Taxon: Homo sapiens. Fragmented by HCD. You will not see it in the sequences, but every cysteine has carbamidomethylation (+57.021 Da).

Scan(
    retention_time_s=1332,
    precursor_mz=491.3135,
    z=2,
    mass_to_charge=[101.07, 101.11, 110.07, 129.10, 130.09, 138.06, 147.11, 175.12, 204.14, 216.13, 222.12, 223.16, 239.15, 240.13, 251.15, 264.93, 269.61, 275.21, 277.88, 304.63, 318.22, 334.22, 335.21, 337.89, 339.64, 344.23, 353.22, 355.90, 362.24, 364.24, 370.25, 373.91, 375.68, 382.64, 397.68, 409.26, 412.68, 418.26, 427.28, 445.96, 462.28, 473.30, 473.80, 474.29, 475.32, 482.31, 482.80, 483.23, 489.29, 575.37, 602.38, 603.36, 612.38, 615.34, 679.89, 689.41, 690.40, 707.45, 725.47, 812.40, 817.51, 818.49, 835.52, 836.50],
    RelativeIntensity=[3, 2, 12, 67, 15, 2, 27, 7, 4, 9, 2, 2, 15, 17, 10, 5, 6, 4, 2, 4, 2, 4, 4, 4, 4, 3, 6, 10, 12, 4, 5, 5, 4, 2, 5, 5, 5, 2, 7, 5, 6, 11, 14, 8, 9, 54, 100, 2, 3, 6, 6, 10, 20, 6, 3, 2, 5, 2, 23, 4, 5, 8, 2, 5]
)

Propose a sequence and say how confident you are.
QKIHISKK (0.99)

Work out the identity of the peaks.
- 147.11: y1
- 275.21: y2
- 362.24: y3
- 475.32: y4
- 612.38: y5
- 725.47: y6
- 370.25: b3
- 835.52: b7
- 418.26: b7(2+)
- 129.10: y1-H2O
- 130.09: y1-NH3
- 344.23: y3-H2O
- 239.15: b2-H2O
- 240.13: b2-NH3
- 353.22: b3-NH3
- 489.29: b4-H2O
- 602.38: b5-H2O
- 603.36: b5-NH3
- 689.41: b6-H2O
- 690.40: b6-NH3
- 817.51: b7-H2O
- 818.49: b7-NH3
- 409.26: b7-H2O(2+)
- 101.07: a1
- 482.31: precursor-H2O(2+)
- 482.80: precursor-NH3(2+)
- 216.13: int(SK)
- 223.16: int(IH-CO)
- 251.15: int(IH)
- 364.24: int(IHI)
- 101.11: Imm-K
- 110.07: Imm-H

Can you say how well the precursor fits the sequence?
By calculation the m/z is 491.3138, which means an error of -0.7 ppm.

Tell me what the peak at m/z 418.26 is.
You are looking at b7(2+) at m/z 418.26, which corresponds to the first 7 residues (QKIHISK), charge 2+.

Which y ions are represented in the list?
y1, y2, y3, y4, y5 and y6.

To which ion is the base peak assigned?
That peak, m/z 482.80, is precursor-NH3(2+): the whole peptide after loss of ammonia.